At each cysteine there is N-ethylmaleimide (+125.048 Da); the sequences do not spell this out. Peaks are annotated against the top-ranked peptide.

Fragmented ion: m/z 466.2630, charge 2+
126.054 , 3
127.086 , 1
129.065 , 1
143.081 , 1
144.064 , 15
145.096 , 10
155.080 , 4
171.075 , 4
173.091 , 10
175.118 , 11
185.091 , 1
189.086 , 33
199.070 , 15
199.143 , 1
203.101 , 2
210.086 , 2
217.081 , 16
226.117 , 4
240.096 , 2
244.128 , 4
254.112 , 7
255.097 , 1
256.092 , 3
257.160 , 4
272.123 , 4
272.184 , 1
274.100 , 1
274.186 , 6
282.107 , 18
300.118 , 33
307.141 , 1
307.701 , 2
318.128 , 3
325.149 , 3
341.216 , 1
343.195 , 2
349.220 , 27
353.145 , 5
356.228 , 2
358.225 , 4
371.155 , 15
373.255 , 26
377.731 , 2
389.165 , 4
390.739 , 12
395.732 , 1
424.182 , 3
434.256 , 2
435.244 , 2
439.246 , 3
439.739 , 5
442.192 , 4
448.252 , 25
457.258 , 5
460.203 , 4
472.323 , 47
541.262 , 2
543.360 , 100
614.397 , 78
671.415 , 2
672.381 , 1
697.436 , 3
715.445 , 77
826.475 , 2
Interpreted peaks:
y1 +R	175.118
y2 +V	274.186
y3 +V	373.255
y4 +V	472.323
y5 +A	543.360
y5++	272.184
y6 +A	614.397
y6++	307.701
y7 +T	715.445
y7++	358.225
b2 +DT	217.081
b3 +T	318.128
b4 +A	389.165
b5 +A	460.203
y2-NH3	257.160
y3-NH3	356.228
y7-H2O	697.436
y7-H2O++	349.220
b2-H2O	199.070
b3-H2O	300.118
b4-H2O	371.155
b5-H2O	442.192
b6-H2O	541.262
a2	189.086
precursor-H2O++	457.258
internal AA	143.081
internal TA-CO	145.096
internal TA-H2O	155.080
internal TA	173.091
internal TT-H2O	185.091
internal VV	199.143
internal TT	203.101
internal TAA-H2O	226.117
internal TAA	244.128
internal AAVV	341.216
internal TAAV	343.195
Proposed peptides:
- DTTAAVVVR [99%]
Formula: C39H70N12O14; Monoisotopic mass: 930.5134 Da; Matched intensity: 81%; Bond coverage: 7 of 8; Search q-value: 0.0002

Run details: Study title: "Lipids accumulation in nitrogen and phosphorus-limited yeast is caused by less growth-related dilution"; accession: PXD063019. The study's record names Yarrowia lipolytica and Rhodotorula toruloides. Proteolysis: trypsin. Which fragmentation method? HCD.